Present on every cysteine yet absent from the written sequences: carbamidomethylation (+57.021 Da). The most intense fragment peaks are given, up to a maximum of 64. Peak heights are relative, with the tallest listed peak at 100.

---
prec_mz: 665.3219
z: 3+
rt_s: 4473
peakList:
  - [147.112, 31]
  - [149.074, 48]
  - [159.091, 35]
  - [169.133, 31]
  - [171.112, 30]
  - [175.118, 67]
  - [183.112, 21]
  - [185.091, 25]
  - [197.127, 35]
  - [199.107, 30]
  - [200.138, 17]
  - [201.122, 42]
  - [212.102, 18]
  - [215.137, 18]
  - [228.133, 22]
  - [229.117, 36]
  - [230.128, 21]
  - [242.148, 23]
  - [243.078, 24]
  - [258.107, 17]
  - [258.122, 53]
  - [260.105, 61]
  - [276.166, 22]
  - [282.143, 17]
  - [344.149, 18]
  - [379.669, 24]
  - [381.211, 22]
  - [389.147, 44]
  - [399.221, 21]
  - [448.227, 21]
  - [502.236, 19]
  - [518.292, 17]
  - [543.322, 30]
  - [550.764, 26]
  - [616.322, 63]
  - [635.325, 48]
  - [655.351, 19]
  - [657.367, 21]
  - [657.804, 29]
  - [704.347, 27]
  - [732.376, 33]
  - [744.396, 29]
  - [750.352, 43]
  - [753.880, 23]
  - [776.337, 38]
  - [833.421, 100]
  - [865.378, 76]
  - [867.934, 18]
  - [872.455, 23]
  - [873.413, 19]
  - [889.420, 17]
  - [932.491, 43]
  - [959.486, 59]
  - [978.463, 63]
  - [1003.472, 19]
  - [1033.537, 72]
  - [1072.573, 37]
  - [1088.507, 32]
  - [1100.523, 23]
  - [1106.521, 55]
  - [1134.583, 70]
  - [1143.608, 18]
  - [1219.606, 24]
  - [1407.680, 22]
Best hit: MQEVVSTLQIDDGSGMKR
ID confidence: probable, 90%
Not ruled out: none
Molecular formula: C81H140N24O30S2
Precursor error: -8.5 ppm
Protein's organism: Sparus aurata
Residues the ladder does not order: M1-Q2, S6-T7, G13-K17
Annotation:
ion	m/z
y1	175.118
y6	635.325
y7	750.352
y8	865.378
y9	978.463
y10	1106.521
y11	1219.606
y13	1407.680
y13^2	704.347
y14^2	753.880
y16^2	867.934
b2	260.105
b3	389.147
y10-H2O	1088.507
b2-NH3	243.078
Probable co-eluting peptide: WALSQSNPSALR (2+), giving b2 258.122, y5 543.322, y6 657.367, y7 744.396, y8 872.455, y9 959.486, y10 1072.573, y11 1143.608

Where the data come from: Sample from Sparus aurata. Conditions of this sample: material: skin mucus; treatment: hypoxia. Digestion of the proteins employed trypsin. Instrument for these spectra: Q Exactive.